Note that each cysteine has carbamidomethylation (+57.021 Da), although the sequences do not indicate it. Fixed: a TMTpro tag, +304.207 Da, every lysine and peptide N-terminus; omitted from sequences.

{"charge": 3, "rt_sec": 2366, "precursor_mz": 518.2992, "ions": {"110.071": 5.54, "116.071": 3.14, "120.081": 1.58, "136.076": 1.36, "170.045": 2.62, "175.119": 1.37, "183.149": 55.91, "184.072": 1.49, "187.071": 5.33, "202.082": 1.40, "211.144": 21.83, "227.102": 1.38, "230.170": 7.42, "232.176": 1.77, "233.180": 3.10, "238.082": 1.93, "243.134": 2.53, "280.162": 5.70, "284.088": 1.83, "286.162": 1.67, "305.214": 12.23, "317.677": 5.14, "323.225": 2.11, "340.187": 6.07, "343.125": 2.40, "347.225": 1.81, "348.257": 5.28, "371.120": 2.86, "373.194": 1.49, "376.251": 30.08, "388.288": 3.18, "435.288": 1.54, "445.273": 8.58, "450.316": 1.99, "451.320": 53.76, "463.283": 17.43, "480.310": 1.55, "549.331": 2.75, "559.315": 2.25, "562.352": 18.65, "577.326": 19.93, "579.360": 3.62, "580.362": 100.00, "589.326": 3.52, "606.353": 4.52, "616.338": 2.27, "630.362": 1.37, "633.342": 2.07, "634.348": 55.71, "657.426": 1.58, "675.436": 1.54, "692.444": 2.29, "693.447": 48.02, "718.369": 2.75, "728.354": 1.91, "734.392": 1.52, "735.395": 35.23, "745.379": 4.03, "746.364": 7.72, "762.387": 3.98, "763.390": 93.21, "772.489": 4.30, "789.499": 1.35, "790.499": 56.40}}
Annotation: 183.149 PL-CO internal, 184.072 SN-H2O internal, 187.071 GE internal, 202.082 SN internal, 211.144 PL internal, 227.102 EP internal, 243.134 LE internal, 305.214 whole tag, 340.187 EPL internal, 347.225 y3++, 348.257 a1+, 376.251 b1+, 435.288 a2+, 445.273 b2-H2O+, 451.320 y1+, 463.283 b2+, 549.331 a3+, 559.315 b3-H2O+, 562.352 y2-H2O+, 577.326 b3+, 580.362 y2+, 589.326 y8++, 606.353 a4+, 616.338 b4-H2O+, 634.348 b4+, 675.436 y3-H2O+, 693.447 y3+, 735.395 a5+, 745.379 b5-H2O+, 746.364 b5-NH3+, 763.390 b5+, 772.489 y4-H2O+, 790.499 y4+
Top hit: ASNGEPLEK (very high)
PTMs: only the fixed ones
Calculated monoisotopic mass: 1551.8754 Da
Matched intensity: 89%
Cleavages seen: 8 of 8
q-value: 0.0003
From protein: Migration and invasion enhancer 1 (Mien1, D3ZSU7)
Taxon: Rattus norvegicus

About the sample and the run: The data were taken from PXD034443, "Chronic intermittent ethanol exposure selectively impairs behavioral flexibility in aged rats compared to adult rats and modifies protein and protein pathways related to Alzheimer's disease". The sample was taken from Rattus norvegicus. Conditions of this sample: material: hippocampus; time: young adult (8 weeks old at start); tmt mix: ethanol gavage and water gavage rats; fraction: 19. Peptides were produced with trypsin as the protease. Instrument of acquisition: Q Exactive HF.